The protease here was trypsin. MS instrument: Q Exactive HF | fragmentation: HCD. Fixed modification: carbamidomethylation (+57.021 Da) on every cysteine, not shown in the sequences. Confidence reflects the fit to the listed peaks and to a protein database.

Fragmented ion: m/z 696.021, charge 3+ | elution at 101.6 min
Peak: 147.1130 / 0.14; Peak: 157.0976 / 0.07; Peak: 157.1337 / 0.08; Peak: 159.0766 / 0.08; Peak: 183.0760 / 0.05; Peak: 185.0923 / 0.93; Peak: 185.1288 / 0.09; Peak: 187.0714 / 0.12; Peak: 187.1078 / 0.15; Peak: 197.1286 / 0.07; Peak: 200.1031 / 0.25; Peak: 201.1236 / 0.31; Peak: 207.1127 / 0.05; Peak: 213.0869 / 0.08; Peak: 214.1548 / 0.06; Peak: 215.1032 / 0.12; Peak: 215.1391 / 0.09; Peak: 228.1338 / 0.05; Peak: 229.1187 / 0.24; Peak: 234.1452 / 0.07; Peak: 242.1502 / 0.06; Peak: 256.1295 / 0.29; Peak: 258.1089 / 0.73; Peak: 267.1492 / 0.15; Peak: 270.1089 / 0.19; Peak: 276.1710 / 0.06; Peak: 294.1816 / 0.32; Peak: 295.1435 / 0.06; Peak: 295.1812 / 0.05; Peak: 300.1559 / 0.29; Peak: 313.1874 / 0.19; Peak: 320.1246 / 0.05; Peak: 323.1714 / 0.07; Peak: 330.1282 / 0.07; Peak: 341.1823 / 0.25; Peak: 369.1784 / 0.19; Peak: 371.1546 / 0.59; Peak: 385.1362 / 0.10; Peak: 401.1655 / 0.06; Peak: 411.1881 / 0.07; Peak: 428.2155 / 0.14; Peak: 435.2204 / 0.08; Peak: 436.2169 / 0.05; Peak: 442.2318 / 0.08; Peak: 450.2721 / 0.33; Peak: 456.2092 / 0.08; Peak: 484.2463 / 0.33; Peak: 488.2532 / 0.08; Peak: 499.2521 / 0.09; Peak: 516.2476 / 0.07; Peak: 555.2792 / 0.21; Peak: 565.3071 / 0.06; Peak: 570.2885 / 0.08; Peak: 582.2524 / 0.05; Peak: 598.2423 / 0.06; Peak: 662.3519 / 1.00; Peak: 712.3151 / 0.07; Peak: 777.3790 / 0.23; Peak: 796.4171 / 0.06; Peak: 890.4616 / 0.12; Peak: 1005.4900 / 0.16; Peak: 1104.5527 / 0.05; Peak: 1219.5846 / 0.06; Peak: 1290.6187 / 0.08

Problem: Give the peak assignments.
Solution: {"147.1130": "y(1)", "294.1816": "y(2)", "197.1286": "y(3)²⁺", "450.2721": "y(4)", "662.3519": "y(6)", "777.3790": "y(7)", "890.4616": "y(8)", "1005.4900": "y(9)", "1104.5527": "y(10)", "1219.5846": "y(11)", "1290.6187": "y(12)", "185.0923": "b(2)", "256.1295": "b(3)", "371.1546": "b(4)", "555.2792": "b(6)", "796.4171": "b(8)", "276.1710": "y(2)-H2O", "157.0976": "a(2)", "228.1338": "a(3)", "157.1337": "internal LA-CO", "159.0766": "internal AD-CO", "185.1288": "internal LA", "187.0714": "internal AD", "187.1078": "internal DV-CO", "200.1031": "internal AQ", "201.1236": "internal DL-CO", "213.0869": "internal DP", "214.1548": "internal QI-CO", "215.1032": "internal DV", "229.1187": "internal DL", "242.1502": "internal QI", "258.1089": "internal AAD", "270.1089": "internal PDG", "300.1559": "internal ADL", "313.1874": "internal LAQ", "330.1282": "internal DVD", "369.1784": "internal PDGV", "385.1362": "internal DPDG", "401.1655": "internal ADVD", "428.2155": "internal DLAQ", "516.2476": "internal PDGVF"}

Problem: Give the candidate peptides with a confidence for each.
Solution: [+42.0106]-AAADLAQIADVDIDPDGVFK (very strong)

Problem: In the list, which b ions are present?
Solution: b2, b3, b4, b6 and b8.

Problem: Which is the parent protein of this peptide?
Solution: 14 kDa phosphohistidine phosphatase (PHPT1, A0ABI8AJE9), residues 2 to 21.